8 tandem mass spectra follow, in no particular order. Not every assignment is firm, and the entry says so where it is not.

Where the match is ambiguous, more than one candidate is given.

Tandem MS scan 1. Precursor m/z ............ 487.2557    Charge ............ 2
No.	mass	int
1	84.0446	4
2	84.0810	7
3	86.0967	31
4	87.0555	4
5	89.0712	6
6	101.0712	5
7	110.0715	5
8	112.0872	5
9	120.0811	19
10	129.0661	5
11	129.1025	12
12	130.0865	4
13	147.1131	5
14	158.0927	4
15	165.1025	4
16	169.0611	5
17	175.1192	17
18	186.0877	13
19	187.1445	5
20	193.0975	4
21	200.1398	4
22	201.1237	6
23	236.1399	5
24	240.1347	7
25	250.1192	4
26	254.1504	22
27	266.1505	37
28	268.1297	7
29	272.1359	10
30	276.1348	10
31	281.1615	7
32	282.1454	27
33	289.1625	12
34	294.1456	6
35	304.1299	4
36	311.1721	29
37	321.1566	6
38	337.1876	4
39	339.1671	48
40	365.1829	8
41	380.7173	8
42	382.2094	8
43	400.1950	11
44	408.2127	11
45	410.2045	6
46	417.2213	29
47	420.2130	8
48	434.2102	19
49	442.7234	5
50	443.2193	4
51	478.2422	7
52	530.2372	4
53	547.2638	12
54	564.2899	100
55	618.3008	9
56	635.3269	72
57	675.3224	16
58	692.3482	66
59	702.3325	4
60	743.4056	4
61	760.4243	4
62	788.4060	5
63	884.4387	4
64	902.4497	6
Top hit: not identified

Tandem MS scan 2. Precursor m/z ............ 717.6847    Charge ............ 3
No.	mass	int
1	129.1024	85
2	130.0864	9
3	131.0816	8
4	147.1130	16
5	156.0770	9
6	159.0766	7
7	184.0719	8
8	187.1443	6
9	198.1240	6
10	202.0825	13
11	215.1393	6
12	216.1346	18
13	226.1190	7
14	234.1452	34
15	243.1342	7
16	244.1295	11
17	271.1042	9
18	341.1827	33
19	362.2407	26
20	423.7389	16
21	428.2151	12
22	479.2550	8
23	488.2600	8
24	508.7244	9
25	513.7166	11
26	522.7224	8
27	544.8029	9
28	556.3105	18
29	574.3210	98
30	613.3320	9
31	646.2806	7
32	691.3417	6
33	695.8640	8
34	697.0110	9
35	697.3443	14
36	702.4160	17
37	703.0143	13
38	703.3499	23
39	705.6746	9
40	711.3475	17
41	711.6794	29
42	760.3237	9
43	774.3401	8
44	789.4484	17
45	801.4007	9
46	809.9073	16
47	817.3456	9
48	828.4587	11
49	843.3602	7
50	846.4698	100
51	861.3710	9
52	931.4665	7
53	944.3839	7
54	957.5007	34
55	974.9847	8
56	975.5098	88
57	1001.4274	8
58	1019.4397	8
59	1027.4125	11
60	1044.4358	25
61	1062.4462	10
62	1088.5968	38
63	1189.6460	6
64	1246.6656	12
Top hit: no peptide assigned

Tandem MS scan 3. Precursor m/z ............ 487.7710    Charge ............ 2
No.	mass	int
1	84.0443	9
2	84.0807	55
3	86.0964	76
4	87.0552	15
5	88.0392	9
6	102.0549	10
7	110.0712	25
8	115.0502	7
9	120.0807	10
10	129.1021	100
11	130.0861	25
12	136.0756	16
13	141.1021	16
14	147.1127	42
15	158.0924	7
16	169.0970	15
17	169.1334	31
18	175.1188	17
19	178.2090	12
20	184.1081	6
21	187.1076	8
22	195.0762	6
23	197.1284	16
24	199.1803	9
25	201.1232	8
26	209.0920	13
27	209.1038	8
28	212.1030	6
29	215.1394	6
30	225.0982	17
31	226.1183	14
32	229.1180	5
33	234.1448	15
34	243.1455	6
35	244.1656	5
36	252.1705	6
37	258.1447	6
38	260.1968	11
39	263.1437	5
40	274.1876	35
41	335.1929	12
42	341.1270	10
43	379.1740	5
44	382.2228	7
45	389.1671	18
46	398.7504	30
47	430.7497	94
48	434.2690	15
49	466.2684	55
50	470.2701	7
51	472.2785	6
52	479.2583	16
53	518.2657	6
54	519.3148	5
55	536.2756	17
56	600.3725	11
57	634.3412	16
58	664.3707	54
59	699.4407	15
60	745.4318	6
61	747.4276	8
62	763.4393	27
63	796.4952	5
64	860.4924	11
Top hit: (+42.01)-APVKEM(+15.99)LK as its M+1 isotope (probable, 90%)
Modified residues: acetylation on the N-terminus and oxidation on M6
Marked peaks:
84.04  Imm-E-H2O
84.08  Imm-K-NH3
86.10  Imm-L/I
102.05  Imm-E
129.10  y1-H2O
130.09  y1-NH3
147.11  y1
260.20  y2
382.22  y6++
398.75  y7-CH4SO++
430.75  y7++
472.28  y4-CH4SO
518.27  y4-H2O
536.28  y4
600.37  y5-CH4SO
664.37  y5
699.44  y6-CH4SO
745.43  y6-H2O
763.44  y6
796.50  y7-CH4SO
860.49  y7

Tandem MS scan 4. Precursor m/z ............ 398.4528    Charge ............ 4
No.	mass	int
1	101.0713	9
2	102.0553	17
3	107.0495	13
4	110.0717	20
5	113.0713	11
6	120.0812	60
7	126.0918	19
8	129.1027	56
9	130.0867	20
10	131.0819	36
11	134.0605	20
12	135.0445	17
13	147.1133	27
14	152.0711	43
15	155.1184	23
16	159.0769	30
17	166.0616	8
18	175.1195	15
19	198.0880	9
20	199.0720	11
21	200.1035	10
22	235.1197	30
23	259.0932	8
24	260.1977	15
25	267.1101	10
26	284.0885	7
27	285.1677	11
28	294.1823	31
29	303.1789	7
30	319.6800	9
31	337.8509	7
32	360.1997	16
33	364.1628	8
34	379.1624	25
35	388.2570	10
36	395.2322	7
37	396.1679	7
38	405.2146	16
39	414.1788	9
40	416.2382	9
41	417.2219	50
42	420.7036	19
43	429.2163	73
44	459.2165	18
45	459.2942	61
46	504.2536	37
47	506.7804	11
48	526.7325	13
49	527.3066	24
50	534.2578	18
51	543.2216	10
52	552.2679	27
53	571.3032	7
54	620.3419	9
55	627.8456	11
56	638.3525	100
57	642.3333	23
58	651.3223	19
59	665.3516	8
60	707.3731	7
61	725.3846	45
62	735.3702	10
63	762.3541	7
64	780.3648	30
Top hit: (+42.01)-LTRYPHEFSGGQR as its M+1 isotope (secure, 99%)
Modified residues: acetylation on the N-terminus
Marked peaks:
101.07  Imm-Q
102.06  Imm-E
110.07  Imm-H
120.08  Imm-F
175.12  y1
285.17  y2-H2O
303.18  y2
360.20  y3
364.16  int(PHE)
396.17  int(HEF-H2O)
414.18  int(HEF)
417.22  y4
459.22  y8++
504.25  y5
651.32  y6
762.35  y7-H2O
780.36  y7

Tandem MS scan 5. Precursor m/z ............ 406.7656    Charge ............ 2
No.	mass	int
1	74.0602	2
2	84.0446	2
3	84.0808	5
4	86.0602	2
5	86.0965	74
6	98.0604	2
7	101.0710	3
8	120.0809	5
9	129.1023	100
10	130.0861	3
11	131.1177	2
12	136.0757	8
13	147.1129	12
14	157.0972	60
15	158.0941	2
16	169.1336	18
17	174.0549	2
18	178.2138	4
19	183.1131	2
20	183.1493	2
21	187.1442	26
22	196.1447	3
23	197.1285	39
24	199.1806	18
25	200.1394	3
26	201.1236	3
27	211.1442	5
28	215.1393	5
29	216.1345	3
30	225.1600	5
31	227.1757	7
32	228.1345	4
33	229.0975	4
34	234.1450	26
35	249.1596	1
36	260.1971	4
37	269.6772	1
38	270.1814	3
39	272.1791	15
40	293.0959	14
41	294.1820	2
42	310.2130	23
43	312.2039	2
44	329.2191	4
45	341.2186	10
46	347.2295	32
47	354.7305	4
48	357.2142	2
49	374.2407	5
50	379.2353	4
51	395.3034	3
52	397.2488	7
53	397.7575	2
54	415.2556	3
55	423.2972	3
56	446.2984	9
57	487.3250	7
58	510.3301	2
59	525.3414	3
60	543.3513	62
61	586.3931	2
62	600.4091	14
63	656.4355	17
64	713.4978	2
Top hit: (+42.01)-ILPVISK as its M+1 isotope (probable, 90%)
Modified residues: acetylation on the N-terminus
Marked peaks:
84.08  Imm-K-NH3
86.10  Imm-L/I
129.10  y1-H2O
130.09  y1-NH3
147.11  y1
215.14  y4-NH3++
216.13  y2-H2O
234.15  y2
272.18  y5++
310.21  int(LPV)
329.22  y3-H2O
347.23  y3
397.25  int(PVIS)
397.76  parent-NH3++
423.30  int(LPVI)
446.30  y4
525.34  y5-H2O
543.35  y5
656.44  y6

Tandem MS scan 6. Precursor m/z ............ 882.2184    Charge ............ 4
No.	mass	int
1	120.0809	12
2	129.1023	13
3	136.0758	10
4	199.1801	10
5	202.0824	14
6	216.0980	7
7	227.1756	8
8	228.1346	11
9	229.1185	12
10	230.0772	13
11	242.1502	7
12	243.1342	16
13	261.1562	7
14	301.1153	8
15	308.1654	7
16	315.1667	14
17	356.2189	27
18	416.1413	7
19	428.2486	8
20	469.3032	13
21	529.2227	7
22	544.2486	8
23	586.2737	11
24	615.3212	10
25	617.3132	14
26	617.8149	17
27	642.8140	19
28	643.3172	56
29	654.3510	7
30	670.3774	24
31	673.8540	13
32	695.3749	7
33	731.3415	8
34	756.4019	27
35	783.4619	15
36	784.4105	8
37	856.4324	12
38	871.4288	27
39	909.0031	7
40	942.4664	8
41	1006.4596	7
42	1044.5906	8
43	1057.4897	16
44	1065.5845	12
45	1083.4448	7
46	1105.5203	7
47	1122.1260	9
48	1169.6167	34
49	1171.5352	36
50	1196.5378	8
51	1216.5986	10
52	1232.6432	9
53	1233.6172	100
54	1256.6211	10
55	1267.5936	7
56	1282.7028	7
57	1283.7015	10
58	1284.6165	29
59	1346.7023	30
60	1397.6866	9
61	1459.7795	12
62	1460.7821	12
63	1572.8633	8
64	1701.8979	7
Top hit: SREGNVIDADNLISNLIELIIPEM(+15.99)TQKIENK (secure, 99%)
Modified residues: oxidation on M24
Marked peaks:
129.10  y1-H2O
199.18  int(LI-CO)
202.08  int(SN)
227.18  int(LI)
228.13  int(NL)
229.12  int(ID)
230.08  int(DN)
243.13  int(IE)
261.16  y2
301.12  int(EGN)
315.17  int(ISN)
356.22  int(LIE)
416.14  int(DADN)
428.25  int(NLIS)
469.30  int(LIEL)
544.25  b5
586.27  b11++
615.32  a6
617.31  y10++
617.81  y10++ iso1
642.81  b12++
643.32  b6
673.85  y11++
731.34  int(PEM(+15.99)TQK)
756.40  b7
856.43  b16++
871.43  b8
942.47  b9
1057.49  b10
1169.62  y10-CH4SO
1171.54  b11
1216.60  y10-NH3
1233.62  y10
1256.62  a12
1267.59  b12-NH3
1282.70  y11-CH4SO
1283.70  y22-H2O++
1284.62  b12
1346.70  y11
1459.78  y12
1460.78  y12 iso1
1572.86  y13
1701.90  y14

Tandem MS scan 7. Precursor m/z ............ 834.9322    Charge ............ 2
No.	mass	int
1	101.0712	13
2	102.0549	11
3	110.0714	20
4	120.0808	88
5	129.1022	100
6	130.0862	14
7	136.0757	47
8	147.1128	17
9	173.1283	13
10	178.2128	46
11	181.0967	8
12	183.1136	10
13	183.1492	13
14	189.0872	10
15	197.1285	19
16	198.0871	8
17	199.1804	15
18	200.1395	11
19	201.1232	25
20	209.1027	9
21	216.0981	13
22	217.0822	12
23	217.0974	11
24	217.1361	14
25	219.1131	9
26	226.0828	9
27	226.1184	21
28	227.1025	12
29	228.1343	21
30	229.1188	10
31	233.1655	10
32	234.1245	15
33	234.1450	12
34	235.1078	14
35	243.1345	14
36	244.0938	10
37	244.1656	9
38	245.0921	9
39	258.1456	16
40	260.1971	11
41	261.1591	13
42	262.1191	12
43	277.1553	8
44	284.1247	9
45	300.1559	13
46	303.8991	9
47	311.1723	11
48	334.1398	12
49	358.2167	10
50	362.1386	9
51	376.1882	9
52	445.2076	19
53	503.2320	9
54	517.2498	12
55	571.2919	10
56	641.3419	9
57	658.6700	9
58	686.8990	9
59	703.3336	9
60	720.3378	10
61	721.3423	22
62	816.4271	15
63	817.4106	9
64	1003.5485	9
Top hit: no confident match

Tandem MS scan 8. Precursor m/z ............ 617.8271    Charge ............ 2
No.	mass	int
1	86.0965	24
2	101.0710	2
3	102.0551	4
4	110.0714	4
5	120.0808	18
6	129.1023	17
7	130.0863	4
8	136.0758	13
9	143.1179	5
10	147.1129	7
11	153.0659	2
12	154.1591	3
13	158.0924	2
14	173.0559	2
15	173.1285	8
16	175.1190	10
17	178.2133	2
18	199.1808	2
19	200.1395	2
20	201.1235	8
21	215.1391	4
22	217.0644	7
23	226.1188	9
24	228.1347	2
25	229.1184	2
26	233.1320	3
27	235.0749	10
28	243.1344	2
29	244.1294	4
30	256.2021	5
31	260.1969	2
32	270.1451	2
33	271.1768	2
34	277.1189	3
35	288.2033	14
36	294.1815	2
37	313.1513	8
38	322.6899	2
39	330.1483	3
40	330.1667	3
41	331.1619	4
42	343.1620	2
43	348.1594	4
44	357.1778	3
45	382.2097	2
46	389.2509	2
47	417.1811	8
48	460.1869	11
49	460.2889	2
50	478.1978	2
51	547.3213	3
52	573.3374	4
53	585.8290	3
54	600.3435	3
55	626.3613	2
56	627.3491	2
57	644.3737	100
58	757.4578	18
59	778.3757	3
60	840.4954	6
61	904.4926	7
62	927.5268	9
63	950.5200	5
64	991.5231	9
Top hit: (+42.01)-SLSM(+15.99)IPSATLR as its M+1 isotope (probable, 90%)
Modified residues: acetylation on the N-terminus and oxidation on M4
Marked peaks:
86.10  Imm-L/I
102.06  a1
158.09  y1-NH3
173.13  int(LS-CO)
175.12  y1
201.12  int(LS)
215.14  a2
217.06  int(SM(+15.99)-H2O)
235.07  int(SM(+15.99))
243.13  b2
271.18  y2-NH3
288.20  y2
322.69  y6++
330.15  int(LSM(+15.99)-H2O)
330.17  b3
348.16  int(LSM(+15.99))
357.18  int(PSAT)
389.25  y3
460.29  y4
547.32  y5
626.36  y6-H2O
627.35  y6-NH3
644.37  y6
757.46  y7
840.50  y8-CH4SO
904.49  y8
927.53  y9-CH4SO
991.52  y9

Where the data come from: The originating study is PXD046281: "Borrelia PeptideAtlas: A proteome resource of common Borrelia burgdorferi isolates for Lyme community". The biological material was derived from Borreliella burgdorferi. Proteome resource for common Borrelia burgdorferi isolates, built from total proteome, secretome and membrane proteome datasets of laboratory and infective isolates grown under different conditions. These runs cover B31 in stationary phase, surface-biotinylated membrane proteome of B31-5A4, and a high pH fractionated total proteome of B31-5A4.